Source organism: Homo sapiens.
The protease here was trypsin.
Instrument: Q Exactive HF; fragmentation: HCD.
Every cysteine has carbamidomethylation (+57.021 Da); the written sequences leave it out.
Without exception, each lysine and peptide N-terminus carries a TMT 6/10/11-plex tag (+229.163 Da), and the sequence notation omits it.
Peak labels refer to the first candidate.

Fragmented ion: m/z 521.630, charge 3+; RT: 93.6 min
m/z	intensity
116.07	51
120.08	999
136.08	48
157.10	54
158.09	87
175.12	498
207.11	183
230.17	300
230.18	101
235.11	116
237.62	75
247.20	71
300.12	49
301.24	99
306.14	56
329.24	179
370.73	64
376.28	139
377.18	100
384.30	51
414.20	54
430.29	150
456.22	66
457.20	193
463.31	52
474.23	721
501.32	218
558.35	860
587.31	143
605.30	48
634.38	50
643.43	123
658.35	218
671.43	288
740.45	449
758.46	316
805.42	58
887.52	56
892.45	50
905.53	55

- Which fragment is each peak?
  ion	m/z
y(1)	175.12
y(3)	377.18
y(4)	474.23
y(4)(2+)	237.62
y(5)	587.31
y(6)	658.35
y(7)	805.42
y(8)	892.45
b(1)	329.24
b(2)	430.29
b(3)	501.32
b(4)	558.35
b(5)	671.43
b(6)	758.46
b(7)	905.53
y(1)-NH3	158.09
y(4)-H2O	456.22
y(4)-NH3	457.20
b(6)-H2O	740.45
b(7)-H2O	887.52
a(1)	301.24
a(5)	643.43
internal SF-CO	207.11
internal SF	235.11
internal PSD	300.12
internal SFA	306.14
imm F	120.08
tag ion	230.17

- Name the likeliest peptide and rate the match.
  VTAGISFAIPSDR
Certainty: very high, 99%

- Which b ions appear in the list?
  b1, b2, b3, b4, b5, b6 and b7.

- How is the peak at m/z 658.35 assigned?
  That peak, m/z 658.35, is y(6): the last 6 residues (AIPSDR), charge 1+.

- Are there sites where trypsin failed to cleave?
  Zero.